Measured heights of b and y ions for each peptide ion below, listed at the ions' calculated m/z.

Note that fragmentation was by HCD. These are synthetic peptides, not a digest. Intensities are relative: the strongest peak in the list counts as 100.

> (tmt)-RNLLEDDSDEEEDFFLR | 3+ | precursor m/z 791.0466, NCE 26
428.266	20	b5 2+
485.780	80	b6 2+
543.293	100	b7 2+
582.340	40	y4
644.323	80	b9 2+
708.844	20	b10 2+
773.365	20	b11 2+
895.400	60	b13 2+
1084.495	20	y8
1286.554	20	y10

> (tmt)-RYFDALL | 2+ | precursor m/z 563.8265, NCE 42
132.102	8	y1
245.186	4	y2
386.271	3	b1
406.219	100	b4 2+
441.737	16	b5 2+
498.279	3	b6 2+
696.403	1	b3
811.430	15	b4
882.467	5	b5

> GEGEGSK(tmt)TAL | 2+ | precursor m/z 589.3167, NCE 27
187.071	53	b2
203.139	10	y2
244.093	25	b3
304.187	14	y3
373.135	26	b4
403.253	12	y6 2+
437.727	14	b7 2+
467.774	10	y7 2+
488.251	36	b8 2+
496.285	74	y8 2+
523.769	100	b9 2+
661.445	27	y4
748.477	15	y5
805.498	89	y6
874.447	32	b7
991.562	23	y8

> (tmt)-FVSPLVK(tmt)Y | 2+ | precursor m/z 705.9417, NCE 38
377.239	100	b1
424.776	1	y5 2+
476.307	51	b2
539.339	40	y2
563.339	42	b3
615.405	17	b7 2+
638.407	15	y3
751.492	3	y4
773.476	14	b5
848.544	30	y5
872.544	12	b6
935.576	21	y6
1034.645	11	y7